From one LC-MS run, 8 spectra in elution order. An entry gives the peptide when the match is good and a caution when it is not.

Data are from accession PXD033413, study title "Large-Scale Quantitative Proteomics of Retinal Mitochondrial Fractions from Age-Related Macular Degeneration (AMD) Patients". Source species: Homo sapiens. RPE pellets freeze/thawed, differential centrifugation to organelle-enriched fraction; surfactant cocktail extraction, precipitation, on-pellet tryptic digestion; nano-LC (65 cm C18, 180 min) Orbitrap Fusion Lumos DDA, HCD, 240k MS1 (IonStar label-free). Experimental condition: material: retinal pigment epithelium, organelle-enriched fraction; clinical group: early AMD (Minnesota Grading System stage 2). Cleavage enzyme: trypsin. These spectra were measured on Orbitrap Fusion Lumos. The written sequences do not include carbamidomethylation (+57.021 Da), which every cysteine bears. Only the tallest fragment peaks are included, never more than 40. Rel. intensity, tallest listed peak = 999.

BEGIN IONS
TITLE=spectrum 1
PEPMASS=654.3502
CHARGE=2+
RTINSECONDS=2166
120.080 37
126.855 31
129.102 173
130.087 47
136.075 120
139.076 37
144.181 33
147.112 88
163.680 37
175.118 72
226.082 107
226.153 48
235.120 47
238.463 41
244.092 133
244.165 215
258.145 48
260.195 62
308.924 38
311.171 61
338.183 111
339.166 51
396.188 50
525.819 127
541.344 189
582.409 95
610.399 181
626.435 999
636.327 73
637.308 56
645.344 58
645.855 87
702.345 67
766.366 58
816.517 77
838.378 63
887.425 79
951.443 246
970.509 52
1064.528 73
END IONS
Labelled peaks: 147.112 (y1 +K), 244.165 (y2 +P), 970.509 (y9), 338.183 (b3 +TVH), 838.378 (b8), 951.443 (b9 +L), 1064.528 (b10 +I), 129.102 (y1-H2O), 130.087 (y1-NH3), 226.153 (y2-H2O), 645.344 (prec-H2O++)
Assignment: TVHPDSSNLIPK - 80%; other - 20%

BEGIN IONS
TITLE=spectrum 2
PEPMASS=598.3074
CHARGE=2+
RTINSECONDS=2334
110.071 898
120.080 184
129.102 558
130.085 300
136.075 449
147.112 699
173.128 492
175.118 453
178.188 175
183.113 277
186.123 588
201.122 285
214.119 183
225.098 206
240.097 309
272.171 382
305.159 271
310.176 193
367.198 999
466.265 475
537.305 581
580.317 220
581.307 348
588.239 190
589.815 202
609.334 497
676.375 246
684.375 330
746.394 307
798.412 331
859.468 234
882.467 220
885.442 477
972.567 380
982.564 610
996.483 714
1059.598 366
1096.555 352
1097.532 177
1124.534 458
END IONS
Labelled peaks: 147.112 (y1 +K), 310.176 (y2 +Y), 367.198 (y3 +G), 466.265 (y4 +V), 537.305 (y5 +A), 684.375 (y6 +F), 798.412 (y7 +N), 885.442 (y8 +S), 1096.555 (y10 +T(-18.01)Q), 183.113 (b2 +VT(-18.01)), 129.102 (y1-H2O), 130.085 (y1-NH3), 996.483 (y9-NH3), 120.080 (F immonium), 136.075 (Y immonium)
Assignment: VT(-18.01)QSNFAVGYK - 90%
Precursor mass error: -2.6 ppm
Backbone bonds with an ion: 10 of 10

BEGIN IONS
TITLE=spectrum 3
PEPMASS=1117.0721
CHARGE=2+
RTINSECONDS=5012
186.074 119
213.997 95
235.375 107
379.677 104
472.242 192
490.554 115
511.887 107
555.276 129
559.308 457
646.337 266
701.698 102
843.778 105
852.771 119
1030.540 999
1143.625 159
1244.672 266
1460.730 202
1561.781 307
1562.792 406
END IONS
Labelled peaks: 559.308 (y5), 646.337 (y6 +S), 1030.540 (y10), 1143.625 (y11 +L), 1244.672 (y12 +T), 1460.730 (y14 +SE), 1561.781 (y15 +T), 472.242 (b5), 555.276 (b6-H2O), 1562.792 (y15 13C)
Assignment: SLPSSTVTSETLPSSLSPSVEK - 90%
Precursor mass error: -3.4 ppm
Backbone bonds with an ion: 8 of 21

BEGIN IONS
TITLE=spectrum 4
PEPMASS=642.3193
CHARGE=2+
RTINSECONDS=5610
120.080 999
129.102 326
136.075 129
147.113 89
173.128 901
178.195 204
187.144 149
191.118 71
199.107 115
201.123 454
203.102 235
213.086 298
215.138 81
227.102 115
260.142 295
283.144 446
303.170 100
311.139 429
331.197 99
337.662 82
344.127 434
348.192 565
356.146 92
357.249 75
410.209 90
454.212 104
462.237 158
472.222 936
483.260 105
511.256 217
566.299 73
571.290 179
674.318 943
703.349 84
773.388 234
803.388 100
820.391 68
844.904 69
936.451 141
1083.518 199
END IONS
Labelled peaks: 203.102 (y2 +PS), 331.197 (y3 +K), 462.237 (y4 +M), 674.318 (y6 +PD), 337.662 (y6++), 773.388 (y7 +V), 936.451 (y8 +Y), 1083.518 (y9 +F), 201.123 (b2 +SI), 348.192 (b3 +F), 511.256 (b4 +Y), 173.128 (a2), 483.260 (a4), 213.086 (int PD), 260.142 (int MK), 283.144 (int FY-CO), 311.139 (int FY), 344.127 (int PDM), 410.209 (int FYV), 472.222 (int PDMK), 120.080 (F immonium), 136.075 (Y immonium)
Assignment: SIFYVPDMKPS - 99%
Precursor mass error: -2.1 ppm
Backbone bonds with an ion: 7 of 10

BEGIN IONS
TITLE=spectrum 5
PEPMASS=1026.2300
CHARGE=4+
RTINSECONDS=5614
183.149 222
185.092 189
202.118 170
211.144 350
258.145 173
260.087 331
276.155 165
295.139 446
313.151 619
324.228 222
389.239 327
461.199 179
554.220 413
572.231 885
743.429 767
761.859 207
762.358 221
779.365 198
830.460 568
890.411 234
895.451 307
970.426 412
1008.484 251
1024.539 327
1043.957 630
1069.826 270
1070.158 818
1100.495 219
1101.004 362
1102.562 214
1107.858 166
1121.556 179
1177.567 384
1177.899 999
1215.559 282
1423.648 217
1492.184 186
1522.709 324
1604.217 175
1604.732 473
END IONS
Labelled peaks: 276.155 (y2 +EK), 389.239 (y3 +L), 743.429 (y7), 830.460 (y8 +S), 1024.539 (y10 +GH), 1522.709 (y16), 761.859 (y16++), 890.411 (y18++ +EQ), 970.426 (y19++ +C), 1043.957 (y20++ +F), 1100.495 (y21++ +L), 1069.826 (y30+++), 1177.567 (y33+++ +PLL), 260.087 (b3 +SGD), 572.231 (b6 +PSQ), 895.451 (b9 +PLL), 258.145 (y2-H2O), 554.220 (b6-H2O), 183.149 (int PL-CO), 185.092 (int PS), 211.144 (int PL), 295.139 (int PSQ-H2O), 313.151 (int PSQ), 324.228 (int PLL), 762.358 (y16++ 13C), 1070.158 (y30+++ 13C), 1101.004 (y21++ 13C), 1177.899 (y33+++ 13C)
Assignment: SGDPSQPLLPQHSSLETQLFCEQGD(-18.01)GGTEGHSPSGILEK - 20%; SGDPSQPLLPQHSSLETQLFCEQGDGGT(-18.01)EGHSPSGILEK - 15%; other - 65%
Localization is not certain.

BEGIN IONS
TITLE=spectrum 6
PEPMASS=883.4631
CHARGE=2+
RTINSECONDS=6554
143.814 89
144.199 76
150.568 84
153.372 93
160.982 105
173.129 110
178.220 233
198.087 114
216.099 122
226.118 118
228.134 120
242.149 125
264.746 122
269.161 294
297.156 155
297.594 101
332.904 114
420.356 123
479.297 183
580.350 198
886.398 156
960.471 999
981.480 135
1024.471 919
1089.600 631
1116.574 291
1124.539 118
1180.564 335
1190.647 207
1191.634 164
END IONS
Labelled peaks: 269.161 (y2 +HI), 479.297 (y4 +PL), 580.350 (y5 +T), 1089.600 (y10), 1190.647 (y11 +T), 216.099 (b3 +GAS), 198.087 (b3-H2O), 297.156 (b4-H2O)
Assignment: GASVNFTPQNGITPLHI - 90%
Precursor mass error: -2.4 ppm
Backbone bonds with an ion: 6 of 16

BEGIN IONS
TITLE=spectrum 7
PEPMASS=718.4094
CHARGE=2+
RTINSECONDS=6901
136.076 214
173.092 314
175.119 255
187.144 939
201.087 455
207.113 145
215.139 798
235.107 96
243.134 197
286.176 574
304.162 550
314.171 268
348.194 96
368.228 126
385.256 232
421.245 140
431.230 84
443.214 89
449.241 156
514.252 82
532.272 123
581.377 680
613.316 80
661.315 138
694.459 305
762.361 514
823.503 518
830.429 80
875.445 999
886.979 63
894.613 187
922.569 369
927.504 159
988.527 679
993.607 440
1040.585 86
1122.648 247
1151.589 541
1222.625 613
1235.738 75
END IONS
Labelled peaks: 175.119 (y1 +R), 385.256 (y3 +PI), 581.377 (y5 +PV), 694.459 (y6 +L), 823.503 (y7 +E), 922.569 (y8 +V), 993.607 (y9 +A), 1122.648 (y10 +E), 1235.738 (y11 +L), 201.087 (b2 +AE), 314.171 (b3 +L), 443.214 (b4 +E), 514.252 (b5 +A), 613.316 (b6 +V), 368.228 (y3-NH3), 173.092 (a2), 286.176 (a3), 215.139 (int EL-CO), 243.134 (int EL)
Assignment: AELEAVELPVPIR - 99%
Precursor mass error: -2.8 ppm
Backbone bonds with an ion: 9 of 12

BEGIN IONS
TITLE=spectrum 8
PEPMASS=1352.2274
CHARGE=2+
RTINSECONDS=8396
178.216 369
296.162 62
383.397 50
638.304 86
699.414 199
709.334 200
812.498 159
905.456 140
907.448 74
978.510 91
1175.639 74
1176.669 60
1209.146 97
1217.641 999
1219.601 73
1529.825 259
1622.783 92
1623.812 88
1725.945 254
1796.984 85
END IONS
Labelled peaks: 699.414 (y6), 812.498 (y7 +I), 1175.639 (y10 +FTD), 1529.825 (y14), 1725.945 (y16 +PV), 1796.984 (y17 +A), 1217.641 (y24++), 978.510 (b11), 296.162 (int PPT)
Assignment: AVVPPTGPGMAPVPTGVFTDIPISNIR - 90%
Precursor mass error: -2.3 ppm
Backbone bonds with an ion: 7 of 26